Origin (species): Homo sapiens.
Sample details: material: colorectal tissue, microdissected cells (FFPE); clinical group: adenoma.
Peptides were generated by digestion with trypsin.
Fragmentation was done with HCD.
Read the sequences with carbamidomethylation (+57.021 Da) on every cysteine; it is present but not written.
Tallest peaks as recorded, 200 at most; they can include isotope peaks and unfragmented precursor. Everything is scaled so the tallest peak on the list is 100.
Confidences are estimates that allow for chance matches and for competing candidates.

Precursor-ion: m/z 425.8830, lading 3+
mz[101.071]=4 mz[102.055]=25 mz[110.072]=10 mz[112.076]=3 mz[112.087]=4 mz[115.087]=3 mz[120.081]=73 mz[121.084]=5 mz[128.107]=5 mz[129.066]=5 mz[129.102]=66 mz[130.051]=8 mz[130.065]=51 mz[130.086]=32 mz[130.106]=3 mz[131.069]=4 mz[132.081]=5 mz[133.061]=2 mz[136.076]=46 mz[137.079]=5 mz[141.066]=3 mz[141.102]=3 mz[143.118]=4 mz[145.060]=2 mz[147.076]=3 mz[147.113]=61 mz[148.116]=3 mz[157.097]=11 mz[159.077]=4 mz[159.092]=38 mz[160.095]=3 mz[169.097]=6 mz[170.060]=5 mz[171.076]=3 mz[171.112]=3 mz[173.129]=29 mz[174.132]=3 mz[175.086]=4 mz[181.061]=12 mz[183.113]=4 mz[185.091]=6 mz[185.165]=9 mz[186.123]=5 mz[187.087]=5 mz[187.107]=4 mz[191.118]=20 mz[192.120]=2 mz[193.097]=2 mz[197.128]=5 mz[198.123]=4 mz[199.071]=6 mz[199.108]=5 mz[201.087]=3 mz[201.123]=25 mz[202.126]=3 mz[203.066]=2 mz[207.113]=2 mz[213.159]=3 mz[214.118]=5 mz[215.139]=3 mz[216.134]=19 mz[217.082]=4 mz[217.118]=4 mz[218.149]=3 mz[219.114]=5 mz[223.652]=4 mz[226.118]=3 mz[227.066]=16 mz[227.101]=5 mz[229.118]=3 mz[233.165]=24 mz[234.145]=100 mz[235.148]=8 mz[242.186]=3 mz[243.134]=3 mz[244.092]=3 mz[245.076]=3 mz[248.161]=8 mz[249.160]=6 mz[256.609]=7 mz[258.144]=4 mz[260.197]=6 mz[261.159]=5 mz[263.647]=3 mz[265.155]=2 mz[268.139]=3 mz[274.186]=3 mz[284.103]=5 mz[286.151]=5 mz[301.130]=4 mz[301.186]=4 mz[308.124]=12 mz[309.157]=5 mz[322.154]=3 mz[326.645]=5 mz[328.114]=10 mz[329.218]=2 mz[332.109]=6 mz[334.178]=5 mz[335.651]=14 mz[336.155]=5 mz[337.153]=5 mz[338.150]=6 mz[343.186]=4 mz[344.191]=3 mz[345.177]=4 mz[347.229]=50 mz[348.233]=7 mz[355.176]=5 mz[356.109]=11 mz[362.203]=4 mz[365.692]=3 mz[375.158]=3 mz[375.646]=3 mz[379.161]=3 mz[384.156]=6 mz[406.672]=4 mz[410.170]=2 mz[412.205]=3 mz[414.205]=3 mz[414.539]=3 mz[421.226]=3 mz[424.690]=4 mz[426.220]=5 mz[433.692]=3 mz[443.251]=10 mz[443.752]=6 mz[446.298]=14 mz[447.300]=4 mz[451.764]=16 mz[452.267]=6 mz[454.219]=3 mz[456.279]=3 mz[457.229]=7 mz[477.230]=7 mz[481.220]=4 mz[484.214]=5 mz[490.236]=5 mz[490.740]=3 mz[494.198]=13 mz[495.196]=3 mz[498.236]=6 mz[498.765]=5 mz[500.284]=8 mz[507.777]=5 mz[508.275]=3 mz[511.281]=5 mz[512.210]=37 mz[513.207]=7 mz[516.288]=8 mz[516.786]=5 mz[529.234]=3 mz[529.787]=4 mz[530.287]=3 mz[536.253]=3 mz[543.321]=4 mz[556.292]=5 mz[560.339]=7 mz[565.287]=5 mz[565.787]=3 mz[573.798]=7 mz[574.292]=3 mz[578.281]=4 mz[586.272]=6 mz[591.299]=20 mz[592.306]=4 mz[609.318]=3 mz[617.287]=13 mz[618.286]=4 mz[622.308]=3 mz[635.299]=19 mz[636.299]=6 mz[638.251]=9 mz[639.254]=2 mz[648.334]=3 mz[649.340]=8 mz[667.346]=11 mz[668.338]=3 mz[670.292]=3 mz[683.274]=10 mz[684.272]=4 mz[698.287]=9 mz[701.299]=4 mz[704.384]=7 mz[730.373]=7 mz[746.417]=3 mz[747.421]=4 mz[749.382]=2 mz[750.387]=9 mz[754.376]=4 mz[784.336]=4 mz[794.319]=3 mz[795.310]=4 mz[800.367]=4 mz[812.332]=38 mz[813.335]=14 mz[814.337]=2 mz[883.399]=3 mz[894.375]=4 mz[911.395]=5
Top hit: EN[Deamidated]ERWNVISK
Match probability: 99%
Runners-up: none
PTMs: deamidation on N2
Chemical formula: C55H86N16O19
Explained intensity: 41%
Protein match: Asparagine--tRNA ligase, cytoplasmic (NARS1, O43776)
Position in protein: 51-60
Protein's organism: Homo sapiens
Marked peaks:
* 147.113 = y1
* 234.145 = y2
* 347.229 = y3
* 446.298 = y4
* 223.652 = y4²⁺
* 560.339 = y5
* 746.417 = y6
* 451.764 = y7²⁺
* 516.288 = y8²⁺
* 573.798 = y9²⁺
* 245.076 = b2
* 129.102 = y1-H2O
* 130.086 = y1-NH3
* 216.134 = y2-H2O
* 217.118 = y2-NH3
* 329.218 = y3-H2O
* 215.139 = y4-NH3²⁺
* 443.251 = y7-NH3²⁺
* 507.777 = y8-NH3²⁺
* 565.287 = y9-NH3²⁺
* 227.066 = b2-H2O
* 356.109 = b3-H2O
* 512.210 = b4-H2O
* 256.609 = b4-H2O²⁺
* 698.287 = b5-H2O
* 812.332 = b6-H2O
* 406.672 = b6-H2O²⁺
* 911.395 = b7-H2O
* 102.055 = a1
* 217.082 = a2
* 457.229 = int(RWN)
* 586.272 = int(ERWN)
* 112.087 = imm R-NH3
* 159.092 = imm W
* 148.116 = y1 isotope
* 160.095 = imm W isotope
* 235.148 = y2 isotope
* 348.233 = y3 isotope
* 443.752 = y7-NH3²⁺ isotope
* 447.300 = y4 isotope
* 452.267 = y7²⁺ isotope
* 508.275 = y8-NH3²⁺ isotope
* 516.786 = y8²⁺ isotope
* 565.787 = y9-NH3²⁺ isotope
* 813.335 = b6-H2O isotope
* 814.337 = b6-H2O 2nd isotope